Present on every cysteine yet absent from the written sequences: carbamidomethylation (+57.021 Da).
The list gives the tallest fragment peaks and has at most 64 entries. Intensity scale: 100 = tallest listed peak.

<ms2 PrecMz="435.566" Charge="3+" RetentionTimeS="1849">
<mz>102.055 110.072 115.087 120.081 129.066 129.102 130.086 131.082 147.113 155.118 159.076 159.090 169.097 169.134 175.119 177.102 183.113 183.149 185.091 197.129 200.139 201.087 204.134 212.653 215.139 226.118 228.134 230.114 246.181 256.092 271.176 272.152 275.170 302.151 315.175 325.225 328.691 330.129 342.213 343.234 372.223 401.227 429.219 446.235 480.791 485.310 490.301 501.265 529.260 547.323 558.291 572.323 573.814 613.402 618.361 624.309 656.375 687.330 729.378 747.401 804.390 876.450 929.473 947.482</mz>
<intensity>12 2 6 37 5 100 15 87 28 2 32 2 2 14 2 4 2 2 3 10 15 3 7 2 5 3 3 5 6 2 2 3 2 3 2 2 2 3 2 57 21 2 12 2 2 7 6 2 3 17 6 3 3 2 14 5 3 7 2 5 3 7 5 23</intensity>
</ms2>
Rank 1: SAAKAEEAGFPVK
Posterior probability: 99%
Runners-up: n/a
Modifications: none
Formula: C58H93N15O19
Monoisotopic mass: 1303.6772 Da
Matched intensity: 81%
Bond coverage: 11 of 12
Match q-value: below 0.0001
Protein: Ketol-acid reductoisomerase (ilvC, A0ACD4B1R5)
Neutral mass: 1303.676 Da
Order not fixed by the main ion series: S1-A2
Fragment matches: 129.102: y1-H2O, 131.082: a2, 343.234: y3, 120.081: immonium F, 159.076: b2, 147.113: y1, 947.482: y9, 547.323: y5, 200.139: int(AK), 130.086: y1-NH3, 169.134: int(PV-CO), 618.361: y6, 102.055: immonium E, 197.129: int(PV), 876.450: y8, 687.330: b7, 558.291: b6, 490.301: y4, 246.181: y2, 747.401: y7, 129.066: int(AG), 929.473: y9-H2O, 230.114: b3, 573.814: y11(2+), 302.151: int(GFP), 201.087: int(AE), 330.129: int(AEE), 325.225: y3-H2O, 342.213: int(AAKA), 271.176: int(AAK)

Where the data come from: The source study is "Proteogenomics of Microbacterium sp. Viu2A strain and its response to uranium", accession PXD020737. Species of origin: Microbacterium sp. Protease: trypsin. Acquisition was done on Q Exactive HF.